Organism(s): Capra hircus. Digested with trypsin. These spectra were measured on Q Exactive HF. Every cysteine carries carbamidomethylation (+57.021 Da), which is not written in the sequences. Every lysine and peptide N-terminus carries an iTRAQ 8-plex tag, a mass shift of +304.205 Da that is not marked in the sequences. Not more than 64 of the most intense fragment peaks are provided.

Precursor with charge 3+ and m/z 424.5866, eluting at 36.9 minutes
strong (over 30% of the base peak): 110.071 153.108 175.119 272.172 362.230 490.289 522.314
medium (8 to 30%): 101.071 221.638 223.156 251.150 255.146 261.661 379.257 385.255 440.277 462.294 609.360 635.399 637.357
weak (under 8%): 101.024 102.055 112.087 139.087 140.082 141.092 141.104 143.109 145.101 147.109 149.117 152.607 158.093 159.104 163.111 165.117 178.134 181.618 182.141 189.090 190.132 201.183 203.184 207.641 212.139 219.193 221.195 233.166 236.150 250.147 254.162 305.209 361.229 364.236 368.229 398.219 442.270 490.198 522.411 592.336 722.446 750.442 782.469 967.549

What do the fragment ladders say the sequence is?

With m/z 424.5866 and charge 3+, the precursor has a neutral mass of 1270.738 Da.

With water plus a proton (19.018) as the starting point, the y ladder from the C-terminus reads:
y1 175.119: +156.101 = R
y2 272.172: +97.053 = P
y3 385.255: +113.083 = L/I
y4 522.314: +137.059 = H
y5 635.399: +113.085 = L/I
y6 782.469: +147.070 = F
From the last y ion up to MH+: 489.28 = a gap that fits A + N, or G + Q, after taking off the terminal +304.21 (order open)

b series, reading in from the N-terminus, initial value a proton (1.007):
b1 362.230: +361.223 = G with the terminal +304.21
b2 490.289: +128.059 = Q
b3 637.357: +147.068 = F
b4 750.442: +113.085 = L/I

Matched to GQFLHIPR, 1270.745 Da calc. Caveat: nothing in these steps tells L from I.

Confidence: almost certain
Labelled peaks: 101.071 imm(Q), 110.071 imm(H), 112.087 imm(R-NH3), 158.093 y1-NH3, 175.119 y1, 223.156 internal LH-CO, 251.150 internal LH, 254.162 y2-H2O, 255.146 y2-NH3, 261.661 y4^2, 272.172 y2, 362.230 b1, 364.236 internal LHI, 368.229 y3-NH3, 385.255 y3, 398.219 internal FLH, 462.294 a2, 490.289 b2, 522.314 y4, 609.360 a3, 635.399 y5, 637.357 b3, 722.446 a4, 750.442 b4, 782.469 y6